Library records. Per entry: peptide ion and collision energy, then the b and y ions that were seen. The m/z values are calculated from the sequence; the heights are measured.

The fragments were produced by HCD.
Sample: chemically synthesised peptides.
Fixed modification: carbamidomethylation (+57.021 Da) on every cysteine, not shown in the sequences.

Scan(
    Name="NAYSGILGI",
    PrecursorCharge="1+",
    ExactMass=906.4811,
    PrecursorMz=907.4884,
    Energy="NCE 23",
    mass=[186.087, 302.207, 349.151, 415.292, 436.183, 472.313, 493.204, 559.345, 606.288, 719.372, 722.408, 776.394, 793.445],
    int=[0.02, 0.07, 0.11, 0.03, 0.08, 0.07, 0.19, 0.23, 1.00, 0.75, 0.15, 0.26, 0.01],
    assignment=["b2", "y3", "b3", "y4", "b4", "y5", "b5", "y6", "b6", "b7", "y7", "b8", "y8"]
)

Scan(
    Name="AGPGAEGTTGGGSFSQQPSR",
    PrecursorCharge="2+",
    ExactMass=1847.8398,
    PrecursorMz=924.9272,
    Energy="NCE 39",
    mass=[129.066, 175.119, 226.119, 283.140, 354.177, 359.204, 483.220, 487.262, 540.241, 615.321, 702.353, 849.421, 936.453, 993.475, 1050.496, 1107.518, 1208.565, 1309.613, 1366.635, 1495.677, 1566.714],
    int=[0.10, 0.31, 0.37, 0.61, 0.43, 0.79, 0.20, 0.25, 0.08, 0.10, 0.29, 0.19, 0.13, 0.24, 0.50, 1.00, 0.92, 0.30, 0.96, 0.40, 0.09],
    assignment=["b2", "y1", "b3", "b4", "b5", "y3", "b6", "y4", "b7", "y5", "y6", "y7", "y8", "y9", "y10", "y11", "y12", "y13", "y14", "y15", "y16"]
)

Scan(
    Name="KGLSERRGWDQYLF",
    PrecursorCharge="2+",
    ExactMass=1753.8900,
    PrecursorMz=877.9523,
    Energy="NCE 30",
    mass=[166.086, 279.170, 299.208, 515.282, 535.796, 570.292, 593.310, 620.815, 657.339, 671.383, 685.319, 685.336, 728.852, 738.871, 795.413, 813.905, 827.485, 1084.521, 1185.612, 1240.622],
    int=[0.01, 0.02, 0.01, 0.04, 0.02, 0.03, 1.00, 0.08, 0.04, 0.01, 0.01, 0.01, 0.01, 0.06, 0.11, 0.03, 0.01, 0.01, 0.03, 0.02],
    assignment=["y1", "y2", "b3", "b5", "b9 2+", "y4", "b10 2+", "y9 2+", "b11 2+", "b6", "y5", "y10 2+", "y11 2+", "b12 2+", "b13 2+", "y13 2+", "b7", "y8", "b10", "y9"]
)

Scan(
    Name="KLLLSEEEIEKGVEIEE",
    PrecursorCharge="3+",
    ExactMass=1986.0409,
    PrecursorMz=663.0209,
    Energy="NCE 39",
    mass=[148.060, 242.186, 277.103, 355.270, 390.187, 468.354, 528.303, 555.386, 684.429, 685.382, 799.438, 803.415, 813.472, 942.514, 1055.598, 1184.641],
    int=[1.00, 0.07, 0.05, 0.15, 0.02, 0.14, 0.03, 0.04, 0.07, 0.06, 0.06, 0.03, 0.09, 0.19, 0.14, 0.15],
    assignment=["y1", "b2", "y2", "b3", "y3", "b4", "b9 2+", "b5", "b6", "b12 2+", "b14 2+", "y7", "b7", "b8", "b9", "b10"]
)

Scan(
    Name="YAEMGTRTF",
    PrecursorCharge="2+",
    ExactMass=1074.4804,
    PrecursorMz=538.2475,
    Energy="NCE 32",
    mass=[166.086, 235.108, 267.134, 364.150, 423.235, 581.304, 712.345, 841.387, 912.424],
    int=[1.00, 0.49, 0.10, 0.18, 0.07, 0.58, 0.52, 0.59, 0.38],
    assignment=["y1", "b2", "y2", "b3", "y3", "y5", "y6", "y7", "y8"]
)

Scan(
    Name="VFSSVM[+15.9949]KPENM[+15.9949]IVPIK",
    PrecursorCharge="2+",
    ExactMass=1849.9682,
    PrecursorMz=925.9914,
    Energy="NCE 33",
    mass=[147.113, 247.144, 260.197, 334.176, 357.250, 456.318, 520.277, 641.794, 666.357, 698.336, 795.407, 802.923, 830.480, 876.457, 1056.576, 1184.671, 1331.706, 1494.733],
    int=[0.32, 0.20, 0.17, 0.07, 1.00, 0.09, 0.06, 0.05, 0.04, 0.04, 0.04, 0.06, 0.03, 0.03, 0.27, 0.12, 0.07, 0.05],
    assignment=["y1", "b2", "y2", "b3", "y3", "y4", "b5", "b11 2+", "y11 2+", "b12 2+", "b7", "y14 2+", "y7", "y15 2+", "y9", "y10", "y11", "b13"]
)

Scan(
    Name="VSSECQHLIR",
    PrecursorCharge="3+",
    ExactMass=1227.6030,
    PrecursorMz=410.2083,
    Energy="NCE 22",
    mass=[175.119, 187.108, 269.677, 288.203, 401.287, 413.721, 478.243, 521.759, 527.753, 538.346, 565.275, 666.405, 826.435],
    int=[0.04, 0.10, 0.01, 0.03, 0.03, 0.06, 0.06, 0.62, 0.01, 0.04, 1.00, 0.02, 0.03],
    assignment=["y1", "b2", "y4 2+", "y2", "y3", "y6 2+", "y7 2+", "y8 2+", "b9 2+", "y4", "y9 2+", "y5", "y6"]
)

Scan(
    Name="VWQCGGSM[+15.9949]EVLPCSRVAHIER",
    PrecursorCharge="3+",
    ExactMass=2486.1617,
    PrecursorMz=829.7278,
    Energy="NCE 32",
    mass=[175.119, 286.155, 414.214, 484.275, 554.305, 612.817, 669.359, 718.893, 783.414, 856.932, 928.959, 957.470, 1037.485, 1092.511, 1101.514],
    int=[0.59, 0.80, 0.28, 0.09, 0.07, 1.00, 0.57, 0.54, 0.44, 0.16, 0.20, 0.70, 0.86, 0.08, 0.38],
    assignment=["y1", "b2", "b3", "y8 2+", "y4", "y10 2+", "y11 2+", "y12 2+", "y13 2+", "y14 2+", "y16 2+", "y17 2+", "y18 2+", "b19 2+", "y19 2+"]
)

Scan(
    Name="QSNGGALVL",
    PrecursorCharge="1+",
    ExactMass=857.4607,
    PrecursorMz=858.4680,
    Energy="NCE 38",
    mass=[216.098, 231.170, 330.141, 387.162, 444.184, 515.221, 628.305],
    int=[1.00, 0.39, 0.36, 0.64, 0.39, 0.49, 0.22],
    assignment=["b2", "y2", "b3", "b4", "b5", "b6", "b7"]
)

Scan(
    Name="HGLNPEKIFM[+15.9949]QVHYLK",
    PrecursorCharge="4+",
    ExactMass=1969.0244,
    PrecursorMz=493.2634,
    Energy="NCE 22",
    mass=[147.113, 260.137, 422.215, 423.260, 437.889, 445.248, 467.744, 516.598, 518.782, 541.279, 560.319, 570.952, 592.300, 597.821, 608.647, 611.662, 648.310, 656.329, 661.868, 774.916],
    int=[0.15, 0.11, 0.64, 0.13, 0.13, 0.27, 0.10, 0.16, 0.13, 0.18, 0.77, 0.48, 0.10, 0.72, 0.78, 0.40, 0.45, 0.18, 1.00, 0.36],
    assignment=["y1", "b5 2+", "b4", "y3", "b11 3+", "b8 2+", "y7 2+", "b13 3+", "b9 2+", "y8 2+", "y4", "b14 3+", "b10 2+", "y9 2+", "b15 3+", "y15 3+", "b6", "b11 2+", "y10 2+", "y12 2+"]
)